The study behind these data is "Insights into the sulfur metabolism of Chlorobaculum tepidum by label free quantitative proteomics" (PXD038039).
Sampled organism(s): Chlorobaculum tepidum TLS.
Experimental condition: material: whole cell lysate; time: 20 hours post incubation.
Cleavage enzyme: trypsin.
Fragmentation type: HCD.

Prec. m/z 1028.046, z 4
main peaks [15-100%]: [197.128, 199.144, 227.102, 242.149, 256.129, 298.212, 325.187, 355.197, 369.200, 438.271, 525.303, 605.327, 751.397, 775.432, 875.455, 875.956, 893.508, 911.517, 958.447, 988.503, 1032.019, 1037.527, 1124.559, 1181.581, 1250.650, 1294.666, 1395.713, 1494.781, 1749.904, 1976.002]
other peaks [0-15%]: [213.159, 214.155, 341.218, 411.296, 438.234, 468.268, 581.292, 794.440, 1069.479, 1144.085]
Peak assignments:
  1181.581 y11
  325.187 int. PVQ
  775.432 y7
  1395.713 y13
  199.144 b2
  298.212 b3
  988.503 y19^2
  875.956 y17^2 M+1
  1032.019 y20^2
  875.455 y17^2
  1294.666 y12
  1749.904 y17
  1250.650 y24^2
  197.128 int. PV
  1976.002 y19
  525.303 int. PVQLS
  1494.781 y14
  369.200 y3
  438.271 int. LPVQ
  605.327 y5
  227.102 int. PE
  242.149 int. LQ
  256.129 int. PSA
  355.197 int. PSAV
  911.517 b9
  1124.559 y10
  893.508 b9-18
  1037.527 y9
  468.268 y4
  1144.085 y22-17^2
  214.155 int. LQ-28
  581.292 int. PEPSAV
  411.296 b4
  794.440 b8-18
  341.218 int. VLQ
  213.159 int. VL
What it could be:
1. VVVLQGDTVLDSVNGLPVQLSPEPSAVTIGSFDGLHVGHR 0.90
Modified residues: none
Formula: C182H294N50O58
Calculated mass: 4108.1593 Da
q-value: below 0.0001
Protein: Riboflavin biosynthesis protein (ribF, Q8KFS8)
Protein positions: 3-42
Organism: Chlorobaculum tepidum
Measured neutral mass: 4108.155 Da